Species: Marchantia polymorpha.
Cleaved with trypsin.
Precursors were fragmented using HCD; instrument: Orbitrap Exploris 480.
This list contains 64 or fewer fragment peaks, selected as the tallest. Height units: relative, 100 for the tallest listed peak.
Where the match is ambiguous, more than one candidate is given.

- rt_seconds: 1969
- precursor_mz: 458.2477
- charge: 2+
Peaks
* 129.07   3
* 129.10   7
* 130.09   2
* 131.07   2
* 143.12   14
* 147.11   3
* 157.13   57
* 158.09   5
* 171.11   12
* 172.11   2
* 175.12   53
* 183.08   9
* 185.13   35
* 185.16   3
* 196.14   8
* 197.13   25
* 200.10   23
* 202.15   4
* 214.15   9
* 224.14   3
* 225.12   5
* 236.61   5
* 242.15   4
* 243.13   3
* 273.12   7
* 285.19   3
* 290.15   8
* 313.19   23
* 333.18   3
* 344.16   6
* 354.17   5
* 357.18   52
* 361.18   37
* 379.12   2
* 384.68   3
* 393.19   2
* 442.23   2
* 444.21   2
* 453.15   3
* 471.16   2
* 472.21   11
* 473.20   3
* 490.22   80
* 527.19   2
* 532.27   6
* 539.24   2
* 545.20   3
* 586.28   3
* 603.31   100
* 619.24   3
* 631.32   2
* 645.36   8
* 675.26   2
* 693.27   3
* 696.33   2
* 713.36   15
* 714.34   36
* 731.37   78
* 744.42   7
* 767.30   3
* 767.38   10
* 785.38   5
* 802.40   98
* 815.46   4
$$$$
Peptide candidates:
1. IAQIEADR (confidence 99%)
Mass error: -1.4 ppm
Cleavages seen: 7 of 7
Precursor neutral mass: 914.481 Da
Order not shown by the fragments: none
Identified fragments:
y5	603.31
y7	802.40
y4	490.22
y6	731.37
a2	157.13
y1	175.12
y6-H2O++	357.18
y3	361.18
y6-NH3	714.34
b2	185.13
internal AQ	200.10
b3	313.19
y6-H2O	713.36
y4-H2O	472.21
internal QI-CO	214.15
y2	290.15
y2-NH3	273.12
y3-NH3	344.16
internal IE-H2O	225.12
y1-NH3	158.09
y4-H2O++	236.61
y7-NH3	785.38
internal QI	242.15
internal IE	243.13
y4-NH3	473.20
a3	285.19
y5-NH3	586.28
internal AQ-CO	172.11
y7-NH3++	393.19
internal AQIE	442.23
Another precursor seems to contribute: VAVLAQGEK, 2+, precursor 457.77. Ions: y1 147.11, b2 171.11, y3 333.18, y5 532.27, y6 645.36, y7 744.42, y8 815.46